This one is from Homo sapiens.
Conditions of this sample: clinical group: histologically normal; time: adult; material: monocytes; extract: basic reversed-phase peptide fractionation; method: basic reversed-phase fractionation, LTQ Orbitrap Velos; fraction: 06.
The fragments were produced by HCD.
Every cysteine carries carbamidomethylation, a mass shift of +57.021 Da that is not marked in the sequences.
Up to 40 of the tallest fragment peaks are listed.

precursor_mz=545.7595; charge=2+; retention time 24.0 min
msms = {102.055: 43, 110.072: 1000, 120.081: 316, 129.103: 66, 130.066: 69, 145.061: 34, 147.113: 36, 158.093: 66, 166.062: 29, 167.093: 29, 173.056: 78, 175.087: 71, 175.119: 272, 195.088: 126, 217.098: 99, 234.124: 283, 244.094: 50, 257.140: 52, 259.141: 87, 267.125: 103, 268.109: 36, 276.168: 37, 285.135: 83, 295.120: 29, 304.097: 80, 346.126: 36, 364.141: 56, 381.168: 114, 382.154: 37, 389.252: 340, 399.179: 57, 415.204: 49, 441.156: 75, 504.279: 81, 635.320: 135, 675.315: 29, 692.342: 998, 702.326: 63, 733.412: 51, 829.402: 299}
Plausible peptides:
* NFHGMDLTR (prob. 99%)
Elemental formula: C46H71N15O14S
Monoisotopic mass: 1089.5026 Da
Matched intensity: 83%
Bonds covered: 7 of 8
Protein: Small ribosomal subunit protein eS1 (RPS3A, P61247)
Location: 99-107
Taxon: Homo sapiens
Neutral mass: 1089.504 Da
Order not fixed by the main ion series: N1-F2
Peak identities:
imm H: 110.072
y6: 692.342
y3: 389.252
imm F: 120.081
y7: 829.402
a2: 234.124
y1: 175.119
y5: 635.320
internal-HG: 195.088
b3-H2O: 381.168
y2-NH3: 259.141
internal-FH: 285.135
y4: 504.279
internal-GMD: 304.097
internal-HGMD: 441.156
y1-NH3: 158.093
b3: 399.179
internal-FH-CO: 257.140
y7^2: 415.204
b3-NH3: 382.154
y2: 276.168
y6-NH3: 675.315
internal-HG-CO: 167.093